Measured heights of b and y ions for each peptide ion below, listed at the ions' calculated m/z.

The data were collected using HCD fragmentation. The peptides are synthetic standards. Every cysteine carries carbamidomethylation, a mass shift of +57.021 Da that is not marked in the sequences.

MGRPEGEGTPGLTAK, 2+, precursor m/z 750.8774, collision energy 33
'147.113': 51 (y1)
'189.069': 1 (b2)
'218.150': 56 (y2)
'319.198': 63 (y3)
'345.170': 41 (b3)
'432.282': 9 (y4)
'442.223': 1 (b4)
'458.203': 9 (b9 2+)
'489.303': 4 (y5)
'506.729': 2 (b10 2+)
'535.240': 22 (b11 2+)
'571.266': 17 (b5)
'578.796': 8 (y12 2+)
'586.356': 63 (y6)
'591.782': 11 (b12 2+)
'642.306': 17 (b13 2+)
'656.846': 4 (y13 2+)
'677.825': 5 (b14 2+)
'685.357': 2 (y14 2+)
'687.404': 2 (y7)
'744.425': 9 (y8)
'757.330': 17 (b7)
'814.351': 9 (b8)
'915.399': 100 (b9)
'930.489': 9 (y10)
'1012.452': 1 (b10)
'1059.532': 2 (y11)
'1069.473': 39 (b11)
'1156.584': 24 (y12)
'1182.557': 40 (b12)
'1283.605': 25 (b13)
'1354.642': 23 (b14)

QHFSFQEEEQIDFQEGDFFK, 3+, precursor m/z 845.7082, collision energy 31
'147.113': 16 (y1)
'266.125': 12 (b2)
'294.181': 20 (y2)
'413.193': 12 (b3)
'441.250': 23 (y3)
'452.701': 9 (b7 2+)
'500.225': 4 (b4)
'517.222': 12 (b8 2+)
'556.277': 8 (y4)
'581.744': 7 (b9 2+)
'613.298': 41 (y5)
'645.773': 7 (b10 2+)
'647.294': 22 (b5)
'742.341': 47 (y6)
'775.352': 28 (b6)
'870.399': 28 (y7)
'904.395': 24 (b7)
'1017.468': 48 (y8)
'1018.450': 16 (y16 2+)
'1033.437': 21 (b8)
'1132.495': 100 (y9)
'1162.480': 22 (b9)
'1245.579': 33 (y10)
'1290.539': 9 (b10)
'1373.637': 4 (y11)

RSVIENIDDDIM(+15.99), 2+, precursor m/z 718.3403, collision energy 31
'166.053': 79 (y1)
'244.140': 2 (b2)
'279.137': 17 (y2)
'343.209': 5 (b3)
'406.735': 2 (b7 2+)
'456.293': 14 (b4)
'585.336': 12 (b5)
'699.378': 16 (b6)
'812.462': 14 (b7)
'927.489': 14 (b8)
'1042.516': 13 (b9)
'1157.543': 100 (b10)
'1270.627': 25 (b11)

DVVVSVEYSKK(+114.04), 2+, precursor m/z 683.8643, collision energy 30
'215.103': 76 (b2)
'314.171': 72 (b3)
'389.251': 10 (y2)
'413.239': 12 (b4)
'434.232': 2 (y6 2+)
'476.283': 15 (y3)
'477.748': 2 (y7 2+)
'500.271': 4 (b5)
'527.282': 5 (y8 2+)
'576.817': 4 (y9 2+)
'639.346': 24 (y4)
'768.389': 38 (y5)
'867.457': 23 (y6)
'954.489': 100 (y7)
'1053.557': 57 (y8)
'1152.626': 13 (y9)

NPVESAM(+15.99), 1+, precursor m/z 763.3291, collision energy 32
'166.053': 37 (y1)
'212.103': 45 (b2)
'237.090': 25 (y2)
'311.171': 100 (b3)
'324.122': 17 (y3)
'440.214': 58 (b4)
'453.165': 12 (y4)
'527.246': 20 (b5)
'598.283': 10 (b6)
'649.286': 27 (y6)

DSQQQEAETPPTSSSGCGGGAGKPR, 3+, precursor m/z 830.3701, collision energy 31
'203.066': 2 (b2)
'272.172': 7 (y2)
'331.125': 4 (b3)
'457.288': 2 (y4)
'459.183': 5 (b4)
'502.241': 1 (y11 2+)
'528.325': 1 (y5)
'545.757': 1 (y12 2+)
'585.347': 1 (y6)
'587.242': 4 (b5)
'589.273': 2 (y13 2+)
'639.796': 1 (y14 2+)
'642.368': 2 (y7)
'688.323': 11 (y15 2+)
'699.390': 5 (y8)
'716.285': 2 (b6)
'736.849': 100 (y16 2+)
'787.373': 12 (y17 2+)
'851.894': 4 (y18 2+)
'859.420': 2 (y9)
'887.413': 7 (y19 2+)
'916.442': 5 (y10)
'951.934': 5 (y20 2+)
'1003.474': 5 (y11)
'1015.963': 3 (y21 2+)
'1017.412': 1 (b9)
'1090.506': 5 (y12)
'1177.538': 5 (y13)
'1278.586': 3 (y14)
'1375.638': 8 (y15)
'1472.691': 11 (y16)
'1573.739': 1 (y17)

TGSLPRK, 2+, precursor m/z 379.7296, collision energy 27
'147.113': 23 (y1)
'159.076': 55 (b2)
'246.108': 29 (b3)
'300.695': 15 (y5 2+)
'303.214': 3 (y2)
'306.677': 3 (b6 2+)
'329.206': 41 (y6 2+)
'400.267': 100 (y3)
'513.351': 29 (y4)
'600.383': 83 (y5)
'612.346': 3 (b6)
'657.404': 57 (y6)

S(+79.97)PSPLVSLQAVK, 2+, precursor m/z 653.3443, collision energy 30
'147.113': 18 (y1)
'246.181': 6 (y2)
'265.058': 41 (b2)
'317.218': 8 (y3)
'352.090': 22 (b3)
'445.277': 6 (y4)
'477.803': 50 (y9 2+)
'521.319': 5 (y10 2+)
'558.361': 5 (y5)
'562.227': 2 (b5)
'645.393': 39 (y6)
'744.461': 42 (y7)
'857.545': 16 (y8)
'861.412': 9 (b8)
'954.598': 100 (y9)
'1041.630': 7 (y10)
'1060.507': 2 (b10)

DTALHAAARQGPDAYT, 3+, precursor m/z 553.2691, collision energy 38
'120.066': 87 (y1)
'217.082': 16 (b2)
'283.129': 11 (y2)
'288.119': 28 (b3)
'401.203': 6 (b4)
'454.241': 3 (b9 2+)
'518.270': 5 (b10 2+)
'538.262': 26 (b5)
'546.781': 11 (b11 2+)
'595.307': 12 (b12 2+)
'609.299': 17 (b6)
'652.821': 100 (b13 2+)
'680.336': 6 (b7)
'688.339': 24 (b14 2+)
'751.373': 3 (b8)
'907.474': 2 (b9)
'1092.554': 2 (b11)
'1304.634': 4 (b13)
'1375.671': 1 (b14)

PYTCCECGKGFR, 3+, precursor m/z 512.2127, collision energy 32
'175.119': 12 (y1)
'261.123': 19 (b2)
'282.666': 2 (y5 2+)
'322.187': 5 (y2)
'362.171': 6 (b3)
'362.682': 9 (y6 2+)
'379.209': 41 (y3)
'427.203': 1 (y7 2+)
'507.218': 20 (y8 2+)
'507.304': 9 (y4)
'522.202': 3 (b4)
'564.325': 33 (y5)
'578.715': 14 (b9 2+)
'587.234': 68 (y9 2+)
'607.225': 1 (b10 2+)
'637.757': 100 (y10 2+)
'682.232': 2 (b5)
'719.289': 53 (y11 2+)
'724.356': 34 (y6)
'811.275': 2 (b6)
'853.398': 26 (y7)
'1013.429': 39 (y8)
'1156.422': 2 (b9)
'1173.460': 14 (y9)
'1274.507': 2 (y10)

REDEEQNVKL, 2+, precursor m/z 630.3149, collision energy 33
'260.197': 49 (y2)
'286.151': 4 (b2)
'330.135': 5 (b5 2+)
'359.265': 4 (y3)
'394.164': 6 (b6 2+)
'401.178': 17 (b3)
'451.186': 8 (b7 2+)
'473.308': 2 (y4)
'500.720': 4 (b8 2+)
'530.221': 19 (b4)
'601.367': 1 (y5)
'659.263': 35 (b5)
'787.322': 44 (b6)
'859.452': 1 (y7)
'901.365': 100 (b7)
'1000.433': 56 (b8)
'1128.528': 2 (b9)

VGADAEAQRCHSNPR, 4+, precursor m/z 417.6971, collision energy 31
'157.097': 10 (b2)
'175.119': 5 (y1)
'272.172': 6 (y2)
'305.656': 2 (y5 2+)
'375.849': 4 (y9 3+)
'386.215': 12 (y3)
'414.198': 5 (b5)
'418.863': 3 (y10 3+)
'442.542': 14 (y11 3+)
'463.722': 6 (y7 2+)
'473.247': 14 (y4)
'480.885': 22 (y12 3+)
'498.557': 3 (b14 3+)
'504.564': 12 (y13 3+)
'523.571': 22 (y14 3+)
'527.752': 12 (y8 2+)
'529.738': 2 (b10 2+)
'563.270': 57 (y9 2+)
'610.306': 5 (y5)
'627.791': 53 (y10 2+)
'663.310': 71 (y11 2+)
'720.823': 100 (y12 2+)
'770.336': 4 (y6)

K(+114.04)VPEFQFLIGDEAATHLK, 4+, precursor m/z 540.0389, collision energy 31
'147.113': 14 (y1)
'220.137': 1 (b3 2+)
'260.197': 9 (y2)
'284.658': 2 (b4 2+)
'320.692': 3 (y6 2+)
'342.214': 43 (b2)
'352.189': 4 (y10 3+)
'358.192': 7 (b5 2+)
'385.214': 5 (y7 2+)
'397.256': 14 (y3)
'422.222': 10 (b6 2+)
'442.727': 9 (y8 2+)
'471.238': 57 (y9 2+)
'495.756': 9 (b7 2+)
'498.303': 20 (y4)
'527.780': 82 (y10 2+)
'552.298': 5 (b8 2+)
'568.309': 66 (b4)
'569.341': 36 (y5)
'584.322': 33 (y11 2+)
'605.981': 5 (y16 3+)
'640.378': 36 (y6)
'657.856': 36 (y12 2+)
'715.377': 30 (b5)
'721.886': 4 (y13 2+)
'769.420': 20 (y7)
'843.436': 31 (b6)
'859.941': 2 (y15 2+)
'884.447': 17 (y8)
'941.469': 100 (y9)
'990.504': 13 (b7)
'1054.553': 32 (y10)
'1103.588': 4 (b8)
'1167.637': 4 (y11)

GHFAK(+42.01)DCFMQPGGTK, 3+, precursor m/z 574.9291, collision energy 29
'147.113': 6 (y1)
'195.088': 10 (b2)
'230.132': 7 (y5 2+)
'248.160': 3 (y2)
'292.153': 6 (b5 2+)
'305.182': 3 (y3)
'342.156': 10 (b3)
'349.666': 14 (b6 2+)
'359.681': 2 (y7 2+)
'362.203': 11 (y4)
'413.193': 10 (b4)
'429.682': 8 (b7 2+)
'459.256': 100 (y5)
'503.216': 3 (b8 2+)
'513.231': 2 (y9 2+)
'583.299': 18 (b5)
'587.315': 19 (y6)
'698.326': 20 (b6)
'718.355': 44 (y7)
'858.356': 26 (b7)
'865.424': 21 (y8)
'1005.425': 19 (b8)
'1025.454': 2 (y9)
'1136.465': 5 (b9)